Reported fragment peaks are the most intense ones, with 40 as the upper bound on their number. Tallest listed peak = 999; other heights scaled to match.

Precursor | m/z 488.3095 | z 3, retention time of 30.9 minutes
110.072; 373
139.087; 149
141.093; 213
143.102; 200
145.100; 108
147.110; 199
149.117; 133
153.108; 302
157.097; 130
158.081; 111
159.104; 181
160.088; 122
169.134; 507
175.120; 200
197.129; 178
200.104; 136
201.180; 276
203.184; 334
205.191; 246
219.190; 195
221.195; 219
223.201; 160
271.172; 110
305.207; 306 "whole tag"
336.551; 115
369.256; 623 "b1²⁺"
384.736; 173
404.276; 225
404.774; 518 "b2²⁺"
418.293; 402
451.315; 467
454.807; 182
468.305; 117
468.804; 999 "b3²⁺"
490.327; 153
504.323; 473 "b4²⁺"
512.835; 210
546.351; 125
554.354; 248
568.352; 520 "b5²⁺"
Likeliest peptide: [+304.2054]-K[+304.2054]AQAQPVL
Posterior probability: 0.90
Next best: n/a
PTMs: an iTRAQ 8-plex tag on the N-terminus and an iTRAQ 8-plex tag on K1
Monoisotopic mass: 1461.9129 Da
Precursor mass error: -4.2 ppm
Cleavages seen: 5 of 7

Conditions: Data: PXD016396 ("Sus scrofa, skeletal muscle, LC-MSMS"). The specimen is from Sus scrofa domesticus. Conditions of this sample: run type: fraction series; strain: Duroc x Landrace x Large White crossbred; material: longissimus dorsi skeletal muscle; multiplexed diets: control (1.31% lysine), lysine deficiency (0.83% lysine), lysine rescue, pooled reference; fraction: 14. The protease used was trypsin. Acquired on Orbitrap Fusion with HCD.